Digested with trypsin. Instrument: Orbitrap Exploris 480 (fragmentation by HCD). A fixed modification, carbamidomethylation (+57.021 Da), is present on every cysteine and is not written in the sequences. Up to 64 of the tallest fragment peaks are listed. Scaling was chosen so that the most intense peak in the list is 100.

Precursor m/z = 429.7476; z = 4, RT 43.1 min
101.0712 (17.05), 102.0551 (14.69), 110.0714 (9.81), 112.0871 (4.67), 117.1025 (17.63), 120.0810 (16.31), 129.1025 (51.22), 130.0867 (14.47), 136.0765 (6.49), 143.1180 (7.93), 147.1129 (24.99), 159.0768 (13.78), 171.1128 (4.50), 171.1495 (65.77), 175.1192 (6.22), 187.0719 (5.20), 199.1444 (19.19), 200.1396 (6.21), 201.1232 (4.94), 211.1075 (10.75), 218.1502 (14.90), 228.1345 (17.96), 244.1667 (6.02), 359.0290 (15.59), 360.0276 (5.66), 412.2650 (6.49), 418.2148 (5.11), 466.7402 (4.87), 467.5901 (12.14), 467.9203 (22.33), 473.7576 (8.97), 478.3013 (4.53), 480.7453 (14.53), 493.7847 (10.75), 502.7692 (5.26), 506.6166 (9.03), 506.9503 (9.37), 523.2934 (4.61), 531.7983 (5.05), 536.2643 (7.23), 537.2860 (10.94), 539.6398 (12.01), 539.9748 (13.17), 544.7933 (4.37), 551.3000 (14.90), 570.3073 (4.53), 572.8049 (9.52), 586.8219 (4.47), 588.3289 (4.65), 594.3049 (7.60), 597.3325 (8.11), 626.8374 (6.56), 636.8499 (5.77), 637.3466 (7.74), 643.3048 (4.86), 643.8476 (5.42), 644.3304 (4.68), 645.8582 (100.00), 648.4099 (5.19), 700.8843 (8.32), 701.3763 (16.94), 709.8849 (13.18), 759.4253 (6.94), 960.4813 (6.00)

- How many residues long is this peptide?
  15 residues long.

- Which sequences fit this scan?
  VVVQPHRHDGIFIAK
Est. probability: 0.99

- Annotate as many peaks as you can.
  645.86 y11^2
171.15 a2
129.10 y1-H2O
147.11 y1
199.14 b2
228.13 int. VQ
101.07 Imm-Q
701.38 y12-NH3^2
120.08 Imm-F
218.15 y2
130.09 y1-NH3
709.88 y12^2
539.97 y14^3 M+1
539.64 y14^3
110.07 Imm-H
506.95 y13^3 M+1
506.62 y13^3
700.88 y12-H2O^2
597.33 y10^2
143.12 int. GI-CO
637.35 y11-NH3^2
759.43 y13^2
200.14 y2-H2O
636.85 y11-H2O^2
648.41 y6
201.12 y2-NH3
643.30 int. PHRHD
112.09 Imm-R-NH3
588.33 y10-H2O^2
478.30 y4
171.11 int. GI

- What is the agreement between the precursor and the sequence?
  Using the theoretical m/z of 429.7481, one obtains an error of -1.1 ppm.

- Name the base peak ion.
  The ion at m/z 645.8582 is y11^2, corresponding to the last 11 residues (PHRHDGIFIAK), charge 2+.